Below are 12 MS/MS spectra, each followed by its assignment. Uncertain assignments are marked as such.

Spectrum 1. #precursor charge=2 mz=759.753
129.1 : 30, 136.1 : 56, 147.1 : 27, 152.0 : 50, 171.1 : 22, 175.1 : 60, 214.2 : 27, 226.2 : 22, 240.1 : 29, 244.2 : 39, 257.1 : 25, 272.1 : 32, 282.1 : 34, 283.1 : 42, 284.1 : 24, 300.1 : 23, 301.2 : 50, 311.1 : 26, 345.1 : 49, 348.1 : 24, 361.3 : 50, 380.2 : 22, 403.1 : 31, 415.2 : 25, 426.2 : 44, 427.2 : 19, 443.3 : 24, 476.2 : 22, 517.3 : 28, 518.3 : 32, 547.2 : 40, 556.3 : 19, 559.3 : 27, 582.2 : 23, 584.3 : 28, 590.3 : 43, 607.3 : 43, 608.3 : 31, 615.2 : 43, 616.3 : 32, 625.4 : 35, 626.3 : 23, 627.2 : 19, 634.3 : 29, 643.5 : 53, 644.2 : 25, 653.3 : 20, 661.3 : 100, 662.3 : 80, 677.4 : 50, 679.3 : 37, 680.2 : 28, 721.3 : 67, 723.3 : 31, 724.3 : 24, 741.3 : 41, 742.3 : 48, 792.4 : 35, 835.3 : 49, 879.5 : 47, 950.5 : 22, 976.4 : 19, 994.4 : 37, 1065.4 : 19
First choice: ST(ph)SADSASSSDTS(ph)R
Estimated probability: 25%
Could also be: S(ph)TSADSASSSDTS(ph)R (confidence 20%); ST(ph)SADSASSSDT(ph)SR (confidence 15%); S(ph)TSADSASSSDT(ph)SR (confidence 15%)
The fragments leave the site open.
Peak annotations (best match): {"b2-H3PO4": 171.1, "y1": 175.1, "y2-H3PO4": 244.2, "y3-H3PO4": 345.1, "y7-H3PO4^2": 361.3, "y3": 443.3, "y11^2": 582.2, "y6-H3PO4": 634.3, "y7-H3PO4": 721.3, "y8-H3PO4": 792.4, "y9-H3PO4": 879.5, "y10-H3PO4": 994.4, "y11-H3PO4": 1065.4}

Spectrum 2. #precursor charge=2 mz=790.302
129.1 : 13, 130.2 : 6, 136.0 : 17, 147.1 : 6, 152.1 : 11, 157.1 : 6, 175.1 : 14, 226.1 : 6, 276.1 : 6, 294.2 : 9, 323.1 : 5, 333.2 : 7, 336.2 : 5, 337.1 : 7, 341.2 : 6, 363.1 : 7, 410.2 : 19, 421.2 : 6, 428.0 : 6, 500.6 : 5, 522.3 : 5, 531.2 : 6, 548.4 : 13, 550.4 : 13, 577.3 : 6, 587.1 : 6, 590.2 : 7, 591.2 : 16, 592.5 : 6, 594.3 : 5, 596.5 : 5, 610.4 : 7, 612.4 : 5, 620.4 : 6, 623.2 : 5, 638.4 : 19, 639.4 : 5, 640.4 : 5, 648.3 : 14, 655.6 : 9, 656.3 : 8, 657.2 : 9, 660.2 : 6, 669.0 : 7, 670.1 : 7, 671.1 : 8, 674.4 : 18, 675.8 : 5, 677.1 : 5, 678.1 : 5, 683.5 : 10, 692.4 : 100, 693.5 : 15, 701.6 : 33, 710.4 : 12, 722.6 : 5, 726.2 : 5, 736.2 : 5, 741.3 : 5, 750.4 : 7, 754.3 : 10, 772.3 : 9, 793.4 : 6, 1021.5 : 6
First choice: none found

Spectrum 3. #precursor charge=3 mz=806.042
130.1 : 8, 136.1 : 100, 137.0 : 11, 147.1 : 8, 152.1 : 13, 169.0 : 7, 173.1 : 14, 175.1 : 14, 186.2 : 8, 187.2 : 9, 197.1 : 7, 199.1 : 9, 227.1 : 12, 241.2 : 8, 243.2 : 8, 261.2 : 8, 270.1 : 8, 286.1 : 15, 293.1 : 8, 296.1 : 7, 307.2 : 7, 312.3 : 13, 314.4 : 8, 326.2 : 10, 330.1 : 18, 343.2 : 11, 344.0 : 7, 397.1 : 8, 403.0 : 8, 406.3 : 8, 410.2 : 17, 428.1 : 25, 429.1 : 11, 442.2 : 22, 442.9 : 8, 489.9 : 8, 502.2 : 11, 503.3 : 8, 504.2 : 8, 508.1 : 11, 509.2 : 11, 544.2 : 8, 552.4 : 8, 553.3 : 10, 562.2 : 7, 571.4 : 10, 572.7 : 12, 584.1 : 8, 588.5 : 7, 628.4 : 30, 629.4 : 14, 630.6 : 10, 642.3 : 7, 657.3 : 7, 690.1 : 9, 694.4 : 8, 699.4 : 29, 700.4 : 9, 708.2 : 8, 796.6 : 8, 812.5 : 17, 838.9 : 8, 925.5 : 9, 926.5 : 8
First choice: TALPT(ph)S(ph)GSSTGELELLAGEVPAR
Estimated probability: 20%
Could also be: TALPTS(ph)GSS(ph)TGELELLAGEVPAR (confidence 15%); TALPT(ph)SGSS(ph)TGELELLAGEVPAR (confidence 10%); TALPTS(ph)GS(ph)STGELELLAGEVPAR (confidence 10%)
The fragments leave the site open.
Peak annotations (best match): {"b2": 173.1, "y1": 175.1, "b3 or y5^2": 286.1, "y3-NH3": 326.2, "y3": 343.2, "y4": 442.2, "y5-H2O": 553.3, "y5": 571.4, "y6": 628.4, "y6 isotope": 629.4, "y7": 699.4, "y7 isotope": 700.4, "y8": 812.5, "y9": 925.5}

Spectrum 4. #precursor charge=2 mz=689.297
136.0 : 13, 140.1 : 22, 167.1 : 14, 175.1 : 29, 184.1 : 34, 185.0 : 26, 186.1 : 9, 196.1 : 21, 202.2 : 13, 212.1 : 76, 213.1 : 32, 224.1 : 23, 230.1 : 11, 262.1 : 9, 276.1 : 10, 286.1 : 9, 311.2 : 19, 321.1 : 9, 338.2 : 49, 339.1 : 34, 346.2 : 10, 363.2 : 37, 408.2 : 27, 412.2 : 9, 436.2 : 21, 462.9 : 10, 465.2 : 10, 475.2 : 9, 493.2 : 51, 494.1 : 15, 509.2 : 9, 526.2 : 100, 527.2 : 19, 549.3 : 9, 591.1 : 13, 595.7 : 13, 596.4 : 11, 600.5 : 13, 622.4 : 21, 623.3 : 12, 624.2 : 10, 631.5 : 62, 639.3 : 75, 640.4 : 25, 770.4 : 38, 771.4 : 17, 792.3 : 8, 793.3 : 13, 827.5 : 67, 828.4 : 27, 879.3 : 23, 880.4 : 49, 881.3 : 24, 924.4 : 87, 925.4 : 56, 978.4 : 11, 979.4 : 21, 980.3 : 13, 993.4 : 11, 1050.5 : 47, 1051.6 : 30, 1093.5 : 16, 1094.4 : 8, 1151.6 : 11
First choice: QTGS(ph)PGMIYSTR
Estimated probability: 99%
PTMs: phosphorylation on S4
Peak annotations: {"imm Y": 136.0, "y1": 175.1, "a2": 202.2, "b2-H2O": 212.1, "b2": 230.1, "y2": 276.1, "y3-NH3": 346.2, "y3": 363.2, "y8^2": 462.9, "y4-NH3": 509.2, "y4": 526.2, "y4 isotope": 527.2, "b6-NH3": 591.1, "y5": 639.3, "y6": 770.4, "y6 isotope": 771.4, "y7": 827.5, "y7 isotope": 828.4, "y8": 924.4, "y8 isotope": 925.4, "y9-H3PO4": 993.4, "y10-H3PO4": 1050.5, "y10-H3PO4 isotope": 1051.6, "y11-H3PO4": 1151.6}

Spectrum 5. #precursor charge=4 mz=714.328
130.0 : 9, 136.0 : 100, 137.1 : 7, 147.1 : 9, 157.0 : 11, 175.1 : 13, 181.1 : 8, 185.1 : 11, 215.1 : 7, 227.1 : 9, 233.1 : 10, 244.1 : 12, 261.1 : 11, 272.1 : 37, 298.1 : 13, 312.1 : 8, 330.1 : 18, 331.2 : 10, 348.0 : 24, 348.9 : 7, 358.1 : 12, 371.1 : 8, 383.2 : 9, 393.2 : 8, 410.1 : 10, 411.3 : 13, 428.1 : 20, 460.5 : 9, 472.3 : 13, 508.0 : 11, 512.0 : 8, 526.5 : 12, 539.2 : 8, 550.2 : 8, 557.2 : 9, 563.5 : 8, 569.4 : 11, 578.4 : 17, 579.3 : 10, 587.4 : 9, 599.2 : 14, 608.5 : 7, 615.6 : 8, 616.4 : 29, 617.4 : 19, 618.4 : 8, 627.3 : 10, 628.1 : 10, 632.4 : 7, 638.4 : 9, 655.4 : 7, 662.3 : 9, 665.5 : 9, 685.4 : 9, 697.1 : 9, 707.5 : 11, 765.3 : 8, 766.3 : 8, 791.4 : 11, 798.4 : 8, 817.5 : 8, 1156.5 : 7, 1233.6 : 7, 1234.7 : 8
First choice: no confident match

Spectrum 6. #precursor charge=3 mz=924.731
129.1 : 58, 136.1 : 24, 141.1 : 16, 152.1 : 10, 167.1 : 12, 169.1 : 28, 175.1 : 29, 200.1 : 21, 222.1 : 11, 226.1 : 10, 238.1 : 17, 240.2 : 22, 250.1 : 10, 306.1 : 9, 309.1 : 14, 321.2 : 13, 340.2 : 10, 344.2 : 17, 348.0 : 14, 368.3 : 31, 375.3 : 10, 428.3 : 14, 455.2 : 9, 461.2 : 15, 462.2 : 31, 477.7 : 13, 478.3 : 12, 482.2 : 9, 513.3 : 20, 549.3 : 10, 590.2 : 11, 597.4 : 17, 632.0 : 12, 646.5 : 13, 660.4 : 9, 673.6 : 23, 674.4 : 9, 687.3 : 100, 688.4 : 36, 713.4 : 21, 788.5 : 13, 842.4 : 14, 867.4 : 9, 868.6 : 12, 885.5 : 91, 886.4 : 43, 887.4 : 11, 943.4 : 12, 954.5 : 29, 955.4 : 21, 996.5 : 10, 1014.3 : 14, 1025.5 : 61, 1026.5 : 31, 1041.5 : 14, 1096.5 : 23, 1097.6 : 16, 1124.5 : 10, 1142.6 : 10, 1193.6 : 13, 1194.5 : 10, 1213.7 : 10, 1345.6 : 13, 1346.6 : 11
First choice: AKPAAQSEEETATS(ph)PAAS(ph)PTPQSAER
Estimated probability: 80%
Could also be: AKPAAQSEEETAT(ph)SPAAS(ph)PTPQSAER (confidence 15%)
The fragments leave the site open.
Peak annotations (best match): {"y1": 175.1, "b2": 200.1, "y6^2": 344.2, "b4": 368.3, "y3": 375.3, "y4": 462.2, "y10-H3PO4^2": 513.3, "b6-H2O": 549.3, "y5": 590.2, "y12^2": 646.5, "y6": 687.3, "y6 isotope": 688.4, "y7": 788.5, "y8-H2O": 867.4, "y8": 885.5, "y8 isotope": 886.4, "y9-H3PO4": 954.5, "y9-H3PO4 isotope": 955.4, "y10-H3PO4": 1025.5, "y10-H3PO4 isotope": 1026.5, "b10": 1041.5, "y11-H3PO4": 1096.5, "y11-H3PO4 isotope": 1097.6, "b11-H2O": 1124.5, "b11": 1142.6, "y12-H3PO4": 1193.6, "y11": 1194.5, "b12": 1213.7}

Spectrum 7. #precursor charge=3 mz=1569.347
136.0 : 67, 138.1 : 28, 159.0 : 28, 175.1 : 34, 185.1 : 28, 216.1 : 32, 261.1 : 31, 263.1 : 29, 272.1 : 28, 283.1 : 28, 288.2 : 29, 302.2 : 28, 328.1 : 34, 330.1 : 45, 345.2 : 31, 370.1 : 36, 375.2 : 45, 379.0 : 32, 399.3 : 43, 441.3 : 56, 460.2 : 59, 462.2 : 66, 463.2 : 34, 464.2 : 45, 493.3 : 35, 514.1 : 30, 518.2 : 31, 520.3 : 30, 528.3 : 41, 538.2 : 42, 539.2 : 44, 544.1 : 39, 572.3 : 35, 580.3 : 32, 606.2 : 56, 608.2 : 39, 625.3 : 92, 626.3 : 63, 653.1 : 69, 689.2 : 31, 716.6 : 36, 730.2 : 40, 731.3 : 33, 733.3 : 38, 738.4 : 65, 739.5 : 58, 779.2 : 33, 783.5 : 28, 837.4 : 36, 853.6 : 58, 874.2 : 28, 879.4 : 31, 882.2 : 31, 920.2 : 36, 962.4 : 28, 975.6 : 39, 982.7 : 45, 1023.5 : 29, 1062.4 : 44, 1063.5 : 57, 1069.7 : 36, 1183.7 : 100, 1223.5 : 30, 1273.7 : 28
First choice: no reliable match

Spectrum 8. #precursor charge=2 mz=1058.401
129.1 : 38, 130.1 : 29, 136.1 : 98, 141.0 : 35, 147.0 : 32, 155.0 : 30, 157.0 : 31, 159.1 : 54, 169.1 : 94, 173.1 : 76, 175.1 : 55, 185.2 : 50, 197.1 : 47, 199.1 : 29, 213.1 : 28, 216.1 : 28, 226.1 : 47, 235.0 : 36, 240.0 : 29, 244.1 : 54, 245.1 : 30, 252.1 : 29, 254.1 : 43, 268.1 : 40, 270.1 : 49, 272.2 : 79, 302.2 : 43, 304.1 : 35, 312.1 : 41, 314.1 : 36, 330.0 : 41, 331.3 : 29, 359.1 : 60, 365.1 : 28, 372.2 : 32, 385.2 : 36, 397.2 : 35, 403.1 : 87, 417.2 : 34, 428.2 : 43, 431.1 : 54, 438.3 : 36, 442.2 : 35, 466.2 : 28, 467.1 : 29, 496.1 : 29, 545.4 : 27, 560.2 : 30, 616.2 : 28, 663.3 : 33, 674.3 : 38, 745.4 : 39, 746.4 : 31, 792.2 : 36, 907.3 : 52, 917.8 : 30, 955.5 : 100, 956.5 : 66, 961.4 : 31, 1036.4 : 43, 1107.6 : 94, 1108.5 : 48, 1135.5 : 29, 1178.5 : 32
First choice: no reliable match

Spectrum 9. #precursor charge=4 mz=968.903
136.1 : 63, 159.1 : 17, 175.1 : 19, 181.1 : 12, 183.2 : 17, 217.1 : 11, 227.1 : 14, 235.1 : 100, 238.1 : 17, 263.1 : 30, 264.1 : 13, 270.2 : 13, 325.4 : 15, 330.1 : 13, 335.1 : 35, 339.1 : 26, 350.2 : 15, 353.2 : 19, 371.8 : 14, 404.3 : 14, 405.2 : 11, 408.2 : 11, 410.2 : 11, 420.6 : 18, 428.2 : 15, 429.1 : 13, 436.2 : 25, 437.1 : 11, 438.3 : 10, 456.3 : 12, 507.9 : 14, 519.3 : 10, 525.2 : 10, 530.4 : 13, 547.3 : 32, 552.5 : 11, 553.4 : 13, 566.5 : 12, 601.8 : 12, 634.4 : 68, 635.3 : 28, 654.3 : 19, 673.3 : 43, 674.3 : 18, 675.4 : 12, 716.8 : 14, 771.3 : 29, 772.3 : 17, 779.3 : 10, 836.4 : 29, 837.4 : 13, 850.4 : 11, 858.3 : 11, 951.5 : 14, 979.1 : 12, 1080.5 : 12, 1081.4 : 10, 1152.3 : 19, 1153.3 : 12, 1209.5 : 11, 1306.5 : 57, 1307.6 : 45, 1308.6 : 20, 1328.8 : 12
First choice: no peptide assigned

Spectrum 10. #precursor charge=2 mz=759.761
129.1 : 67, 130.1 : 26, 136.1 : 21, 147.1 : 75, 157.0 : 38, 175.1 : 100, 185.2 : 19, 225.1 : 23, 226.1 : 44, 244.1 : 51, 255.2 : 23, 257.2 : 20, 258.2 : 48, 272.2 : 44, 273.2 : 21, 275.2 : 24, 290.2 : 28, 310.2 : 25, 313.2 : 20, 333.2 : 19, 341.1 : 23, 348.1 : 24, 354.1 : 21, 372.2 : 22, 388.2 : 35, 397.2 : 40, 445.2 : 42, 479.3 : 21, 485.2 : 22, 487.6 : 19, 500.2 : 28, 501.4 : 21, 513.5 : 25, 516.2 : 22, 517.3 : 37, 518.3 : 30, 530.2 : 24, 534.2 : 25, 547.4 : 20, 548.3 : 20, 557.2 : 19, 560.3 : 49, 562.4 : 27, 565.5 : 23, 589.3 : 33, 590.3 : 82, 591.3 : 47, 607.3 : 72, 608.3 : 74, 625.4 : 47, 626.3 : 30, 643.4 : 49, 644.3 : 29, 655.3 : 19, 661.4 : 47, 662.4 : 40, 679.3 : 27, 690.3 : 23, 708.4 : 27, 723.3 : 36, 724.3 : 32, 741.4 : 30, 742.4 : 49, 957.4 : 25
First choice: SSS(ph)S(ph)SSQSSHSYK
Estimated probability: 25%
Could also be: SSS(ph)SS(ph)SQSSHSYK (confidence 15%); SS(ph)SS(ph)SSQSSHSYK (confidence 5%); SS(ph)SSS(ph)SQSSHSYK (confidence 5%)
The fragments leave the site open.
Peak annotations (best match): {"y1-H2O": 129.1, "imm Y": 136.1, "y1 or a2": 147.1, "b2-H2O": 157.0, "b2": 175.1, "b3-H3PO4": 244.1, "y2": 310.2, "y3": 397.2, "y4-H2O": 516.2, "y4": 534.2, "y10^2": 589.3, "y6-H2O": 690.3, "y6": 708.4}

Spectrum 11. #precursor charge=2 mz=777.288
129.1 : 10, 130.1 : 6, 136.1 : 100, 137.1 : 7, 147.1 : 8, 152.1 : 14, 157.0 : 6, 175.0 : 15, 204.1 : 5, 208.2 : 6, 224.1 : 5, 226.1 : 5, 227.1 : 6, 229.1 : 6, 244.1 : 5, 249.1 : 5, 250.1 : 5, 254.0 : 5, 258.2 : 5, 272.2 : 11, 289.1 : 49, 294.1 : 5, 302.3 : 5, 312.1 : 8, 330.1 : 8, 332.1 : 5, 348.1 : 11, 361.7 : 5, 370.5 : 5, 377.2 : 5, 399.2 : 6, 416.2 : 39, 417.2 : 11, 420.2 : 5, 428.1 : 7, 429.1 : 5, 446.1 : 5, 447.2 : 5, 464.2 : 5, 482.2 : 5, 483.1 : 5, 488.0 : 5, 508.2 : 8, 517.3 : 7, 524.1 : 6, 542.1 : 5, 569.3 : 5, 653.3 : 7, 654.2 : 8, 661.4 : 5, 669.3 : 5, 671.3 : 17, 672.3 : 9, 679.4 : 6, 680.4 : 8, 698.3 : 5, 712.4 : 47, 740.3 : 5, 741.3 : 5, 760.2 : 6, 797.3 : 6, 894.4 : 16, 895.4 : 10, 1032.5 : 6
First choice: SGYSS(ph)PGS(ph)PGTPGSR
Estimated probability: 50%
Could also be: SGYS(ph)SPGS(ph)PGTPGSR (confidence 35%); S(ph)GYSSPGS(ph)PGTPGSR (confidence 10%)
The fragments leave the site open.
Peak annotations (best match): {"imm Y": 136.1, "y1-H2O": 157.0, "y1": 175.0, "y2-H2O": 244.1, "b4-H2O": 377.2, "y4": 416.2, "y4 isotope": 417.2, "b5-H3PO4": 464.2, "y5": 517.3, "y7-H2O": 653.3, "y7-NH3": 654.2, "y7": 671.3, "y7 isotope": 672.3, "b7-H2O": 698.3, "y8-H3PO4": 740.3, "y9-H3PO4": 797.3, "y10-H3PO4": 894.4}

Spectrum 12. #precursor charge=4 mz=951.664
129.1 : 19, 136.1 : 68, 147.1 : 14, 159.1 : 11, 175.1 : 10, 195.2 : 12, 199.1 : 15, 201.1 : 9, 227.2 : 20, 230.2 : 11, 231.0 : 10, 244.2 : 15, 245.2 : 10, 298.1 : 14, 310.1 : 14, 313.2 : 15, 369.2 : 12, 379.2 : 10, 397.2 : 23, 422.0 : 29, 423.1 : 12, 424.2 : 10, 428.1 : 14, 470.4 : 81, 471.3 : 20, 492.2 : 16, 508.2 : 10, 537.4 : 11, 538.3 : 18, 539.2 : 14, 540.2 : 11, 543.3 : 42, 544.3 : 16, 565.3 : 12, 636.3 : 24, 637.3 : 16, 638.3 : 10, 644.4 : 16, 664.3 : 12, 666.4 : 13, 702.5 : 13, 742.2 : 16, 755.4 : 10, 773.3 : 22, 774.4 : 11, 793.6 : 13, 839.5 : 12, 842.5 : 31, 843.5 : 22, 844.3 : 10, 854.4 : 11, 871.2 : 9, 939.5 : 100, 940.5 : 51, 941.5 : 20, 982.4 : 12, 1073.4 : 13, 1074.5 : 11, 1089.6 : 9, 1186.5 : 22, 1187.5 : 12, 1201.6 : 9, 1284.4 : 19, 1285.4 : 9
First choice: unidentified

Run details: Species sampled: Mus musculus. Mass spectrometer: Orbitrap Fusion Lumos. Fragments were measured at unit resolution, so match them within 0.5 m/z.